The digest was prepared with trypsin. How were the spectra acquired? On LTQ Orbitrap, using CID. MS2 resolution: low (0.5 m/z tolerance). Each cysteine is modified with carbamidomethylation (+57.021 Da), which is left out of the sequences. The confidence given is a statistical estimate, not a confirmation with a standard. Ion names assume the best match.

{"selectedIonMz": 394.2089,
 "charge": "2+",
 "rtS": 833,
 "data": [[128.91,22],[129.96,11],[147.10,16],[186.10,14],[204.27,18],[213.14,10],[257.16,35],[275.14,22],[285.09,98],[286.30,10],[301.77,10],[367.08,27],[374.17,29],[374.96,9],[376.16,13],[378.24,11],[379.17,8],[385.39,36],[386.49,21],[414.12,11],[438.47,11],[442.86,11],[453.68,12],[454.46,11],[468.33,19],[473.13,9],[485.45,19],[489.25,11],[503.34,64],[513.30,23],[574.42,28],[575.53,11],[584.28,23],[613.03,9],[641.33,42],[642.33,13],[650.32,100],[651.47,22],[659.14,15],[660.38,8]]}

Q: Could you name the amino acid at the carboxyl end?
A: Lysine [K].

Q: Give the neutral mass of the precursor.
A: Evaluating 2 × (m/z − 1.00728) gives 786.403 Da.

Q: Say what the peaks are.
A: 147.10 is y1 +K; 204.27 is y2 +G; 275.14 is y3 +A; 374.17 is y4 +V; 503.34 is y5 +E; 650.32 is y6 +F; 285.09 is b2 +HF; 414.12 is b3 +E; 513.30 is b4 +V; 584.28 is b5 +A; 641.33 is b6 +G; 186.10 is y2-H2O; 257.16 is a2 or y3-H2O; 385.39 is precursor-H2O^2+; 642.33 is b6 isotope; 651.47 is y6 isotope

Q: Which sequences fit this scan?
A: HFEVAGK
P(correct): 99%
Competing matches: none found